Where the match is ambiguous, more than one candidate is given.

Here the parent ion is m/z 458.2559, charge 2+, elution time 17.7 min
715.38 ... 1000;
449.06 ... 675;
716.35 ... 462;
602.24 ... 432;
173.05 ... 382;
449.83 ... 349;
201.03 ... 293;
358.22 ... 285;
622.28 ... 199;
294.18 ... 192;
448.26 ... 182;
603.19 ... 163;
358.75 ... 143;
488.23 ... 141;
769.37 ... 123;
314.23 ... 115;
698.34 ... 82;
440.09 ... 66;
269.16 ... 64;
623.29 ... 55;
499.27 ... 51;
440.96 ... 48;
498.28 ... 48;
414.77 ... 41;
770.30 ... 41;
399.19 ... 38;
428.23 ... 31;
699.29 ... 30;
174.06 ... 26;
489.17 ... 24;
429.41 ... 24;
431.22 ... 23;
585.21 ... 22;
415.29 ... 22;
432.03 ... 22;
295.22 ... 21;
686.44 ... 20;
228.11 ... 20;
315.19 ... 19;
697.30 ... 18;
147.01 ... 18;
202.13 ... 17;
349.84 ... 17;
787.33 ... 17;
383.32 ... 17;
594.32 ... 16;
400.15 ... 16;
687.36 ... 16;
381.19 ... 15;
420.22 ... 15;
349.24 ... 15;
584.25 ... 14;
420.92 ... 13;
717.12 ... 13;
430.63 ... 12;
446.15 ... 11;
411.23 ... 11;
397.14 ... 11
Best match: SLLNGHFK
How sure: 99%
Competing matches: none
Calculated monoisotopic mass: 914.4974 Da
Backbone bonds with an ion: 7 of 7
Taxon: Homo sapiens
Termini: one end was not made by the enzyme
Marked peaks: 173.05 = a2, 201.03 = b2, 294.18 = y2, 314.23 = b3, 358.22 = y6^2+, 414.77 = y7^2+, 428.23 = b4, 431.22 = y3, 449.06 = p-H2O^2+, 488.23 = y4, 489.17 = y4 isotope, 585.21 = y5-NH3, 602.24 = y5, 603.19 = y5 isotope, 622.28 = b6, 623.29 = b6 isotope, 698.34 = y6-NH3, 699.29 = y6-NH3 isotope, 715.38 = y6, 716.35 = y6 isotope, 769.37 = b7, 770.30 = b7 isotope

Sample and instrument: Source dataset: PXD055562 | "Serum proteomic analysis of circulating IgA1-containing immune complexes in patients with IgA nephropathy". Taxonomy: Homo sapiens. The sample: material: blood serum; extract: monomeric IgA1 fraction. Enzyme: trypsin. Tandem mass spectra were obtained on LTQ Orbitrap Velos. Fragment masses are of low resolution, good to about 0.5 m/z.